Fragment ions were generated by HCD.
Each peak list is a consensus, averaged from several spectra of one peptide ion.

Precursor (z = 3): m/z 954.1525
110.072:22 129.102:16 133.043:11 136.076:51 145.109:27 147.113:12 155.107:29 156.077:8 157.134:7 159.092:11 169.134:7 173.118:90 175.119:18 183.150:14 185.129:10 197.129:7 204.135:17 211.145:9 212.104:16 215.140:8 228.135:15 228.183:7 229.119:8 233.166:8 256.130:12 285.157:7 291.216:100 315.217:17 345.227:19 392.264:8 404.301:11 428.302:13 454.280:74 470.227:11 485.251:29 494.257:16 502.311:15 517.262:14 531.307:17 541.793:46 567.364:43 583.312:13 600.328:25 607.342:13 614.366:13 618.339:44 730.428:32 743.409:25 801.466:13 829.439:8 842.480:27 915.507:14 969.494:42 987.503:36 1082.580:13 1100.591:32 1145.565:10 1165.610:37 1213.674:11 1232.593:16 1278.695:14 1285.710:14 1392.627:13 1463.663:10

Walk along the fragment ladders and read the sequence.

Precursor m/z 954.1525 at 3+ works out to 2859.436 Da neutral mass.

y ions read from the C-terminal end; the starting point is water plus a proton (19.018):
y1 291.216: +272.198 = K(+144.10)
y2 454.280: +163.064 = Y
y3 567.364: +113.084 = L/I
y4 730.428: +163.064 = Y
y5 801.466: +71.038 = A
y6 915.507: +114.041 = N
y8 1145.565: +230.058 = maybe D + D
y9 1232.593: +87.028 = S
y ion 1392.627: +160.034 = a gap that could be C + G
y ion 1463.663: +71.036 = A
MH+ minus the last y ion: 1396.78 = a gap, left open

Stepping through the b ions from the N-terminus, beginning from a proton (1.007):
b2 345.227: +344.220 = a gap that could be L/I + S, or T + V, after taking off the terminal +144.10
b3 531.307: +186.080 = W
b4 618.339: +87.032 = S
b6 829.439: +211.100 = a gap that could be N + P
b8 987.503: +158.064 = a gap that could be A + S, or G + T
b9 1100.591: +113.088 = L/I
b10 1213.674: +113.083 = L/I

Given the precursor mass, the b ion at 1213.674 and the y ion at 1463.663 break bonds that are 184.11 apart: a gap that could be A + L/I

What the steps support is (344.220 Da)WS(211.100 Da)(158.064 Da)LL(184.11 Da)A(160.034 Da)S(230.058 Da)NAYLYK(itraq4); they leave the rest open. L stands for leucine or isoleucine, which have the same mass.

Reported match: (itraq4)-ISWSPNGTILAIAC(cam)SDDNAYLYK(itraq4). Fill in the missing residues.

344.220 Da is (itraq4)-IS, whose residues add up to 344.218.
211.100 Da is PN, whose residues add up to 211.096.
158.064 Da is GT, whose residues add up to 158.069.
184.11 Da is AI, whose residues add up to 184.121.
160.034 Da is C(cam), whose residues add up to 160.031.
230.058 Da is DD, whose residues add up to 230.054.
Calculated mass 2859.436 Da; observed 2859.436 Da.

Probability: 99%
Peak annotations:
| m/z | ion |
|---|---|
| 133.043 | immonium C(cam) |
| 136.076 | immonium Y |
| 145.109 | intact tag |
| 157.134 | internal LA-CO |
| 159.092 | immonium W |
| 185.129 | internal LA |
| 197.129 | internal TI-H2O |
| 212.104 | internal PN |
| 215.140 | internal TI |
| 291.216 | y1 |
| 345.227 | b2 |
| 454.280 | y2 |
| 531.307 | b3 |
| 567.364 | y3 |
| 600.328 | b4-H2O |
| 618.339 | b4 |
| 730.428 | y4 |
| 801.466 | y5 |
| 829.439 | b6 |
| 915.507 | y6 |
| 969.494 | b8-H2O |
| 987.503 | b8 |
| 1082.580 | b9-H2O |
| 1100.591 | b9 |
| 1145.565 | y8 |
| 1213.674 | b10 |
| 1232.593 | y9 |
| 1392.627 | y10 |
| 1463.663 | y11 |